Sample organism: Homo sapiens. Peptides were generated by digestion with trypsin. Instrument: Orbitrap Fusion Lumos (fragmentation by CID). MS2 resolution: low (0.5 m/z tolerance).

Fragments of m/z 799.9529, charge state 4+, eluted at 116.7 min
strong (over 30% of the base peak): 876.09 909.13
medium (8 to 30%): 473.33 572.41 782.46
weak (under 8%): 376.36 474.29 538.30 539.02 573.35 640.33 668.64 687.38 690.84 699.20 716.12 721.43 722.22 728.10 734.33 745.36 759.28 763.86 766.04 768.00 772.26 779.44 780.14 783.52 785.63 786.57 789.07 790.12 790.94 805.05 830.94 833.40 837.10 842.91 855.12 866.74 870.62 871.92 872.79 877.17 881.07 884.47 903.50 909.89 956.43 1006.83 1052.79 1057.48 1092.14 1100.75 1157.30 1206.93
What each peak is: y1 376.36 | y2 473.33 | y3 572.41 | y5 785.63 | y6 884.47 | b7^2 668.64 | b13^2 1006.83 | b16^2 1157.30 | b17^2 1206.93 | b20^3 909.13 | y2 isotope 474.29 | y3 isotope 573.35 | y5 isotope 786.57
Best match: (+229.16)-LPDYK(+229.16)PYPM(+15.99)YPATTSLVNVVPK(+229.16)
Conf.: 99%
Modifications: a TMT 6/10/11-plex tag on the N-terminus, a TMT 6/10/11-plex tag on K5, oxidation on M9 and a TMT 6/10/11-plex tag on K22; Chemical formula: C142[13C]12H241N28[15N]3O39S; Error: -1.2 ppm; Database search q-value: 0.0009; Source protein: Cyclin-dependent kinase 5 (CDK5, Q00535); Species: Homo sapiens; Residues the ladder does not order: L1-Y7, P8-T13, T14-L16, N18-V19